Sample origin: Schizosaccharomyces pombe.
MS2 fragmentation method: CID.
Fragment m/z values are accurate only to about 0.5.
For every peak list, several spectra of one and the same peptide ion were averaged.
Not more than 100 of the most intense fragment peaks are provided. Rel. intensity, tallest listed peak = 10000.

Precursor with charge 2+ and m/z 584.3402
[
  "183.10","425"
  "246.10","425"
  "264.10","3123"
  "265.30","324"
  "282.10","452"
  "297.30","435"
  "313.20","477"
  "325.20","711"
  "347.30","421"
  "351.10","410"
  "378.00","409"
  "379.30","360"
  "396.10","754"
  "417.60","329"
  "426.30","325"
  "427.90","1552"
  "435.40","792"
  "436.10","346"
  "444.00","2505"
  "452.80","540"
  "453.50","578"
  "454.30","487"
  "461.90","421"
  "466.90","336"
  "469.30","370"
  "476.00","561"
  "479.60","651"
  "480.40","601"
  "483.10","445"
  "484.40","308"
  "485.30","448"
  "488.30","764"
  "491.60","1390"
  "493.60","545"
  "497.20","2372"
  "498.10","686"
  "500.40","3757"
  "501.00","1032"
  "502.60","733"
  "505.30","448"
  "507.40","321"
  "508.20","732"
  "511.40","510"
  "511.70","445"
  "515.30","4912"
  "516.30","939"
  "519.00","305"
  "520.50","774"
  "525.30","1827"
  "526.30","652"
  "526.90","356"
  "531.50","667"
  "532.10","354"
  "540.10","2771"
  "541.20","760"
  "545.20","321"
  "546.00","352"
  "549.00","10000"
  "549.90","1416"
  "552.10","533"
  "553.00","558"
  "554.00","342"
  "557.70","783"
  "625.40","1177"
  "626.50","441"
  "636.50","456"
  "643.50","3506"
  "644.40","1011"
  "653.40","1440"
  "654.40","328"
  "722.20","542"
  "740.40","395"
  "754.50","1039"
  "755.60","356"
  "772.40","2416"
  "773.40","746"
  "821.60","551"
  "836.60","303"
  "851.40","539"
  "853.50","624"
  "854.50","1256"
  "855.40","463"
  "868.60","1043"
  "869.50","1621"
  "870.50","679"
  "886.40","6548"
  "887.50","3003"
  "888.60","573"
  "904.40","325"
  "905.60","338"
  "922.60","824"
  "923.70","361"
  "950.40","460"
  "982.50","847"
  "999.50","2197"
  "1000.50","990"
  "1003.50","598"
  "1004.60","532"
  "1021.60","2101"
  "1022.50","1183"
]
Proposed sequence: APLNEKPATVK
Posterior probability: 99%
Theoretical neutral mass: 1166.6659 Da; Share of listed intensity explained: 61%; Bond coverage: 9 of 10; Order not fixed by the main ion series: P7-A8
Peak annotations: 549.00 = y10++ | 886.40 = y8 | 515.30 = y5 | 500.40 = y9++ | 643.50 = y6 | 264.10 = b3-H2O | 887.50 = y8 isotope | 444.00 = y8++ | 772.40 = y7 | 999.50 = y9 | 1021.60 = b10 | 525.30 = b5 | 869.50 = y8-NH3 | 653.40 = b6 | 1022.50 = b10 isotope | 625.40 = y6-H2O or a6 | 754.50 = y7-H2O | 644.40 = y6 isotope | 1000.50 = y9 isotope | 516.30 = y5 isotope | 982.50 = y9-NH3 | 922.60 = b9 | 773.40 = y7 isotope | 508.20 = b5-NH3 | 870.50 = y8-NH3 isotope | 526.30 = b5 isotope | 1003.50 = b10-H2O | 282.10 = b3 | 246.10 = y2 | 347.30 = y3 | 923.70 = b9 isotope | 379.30 = b4-NH3 | 755.60 = y7-H2O isotope | 654.40 = b6 isotope | 904.40 = b9-H2O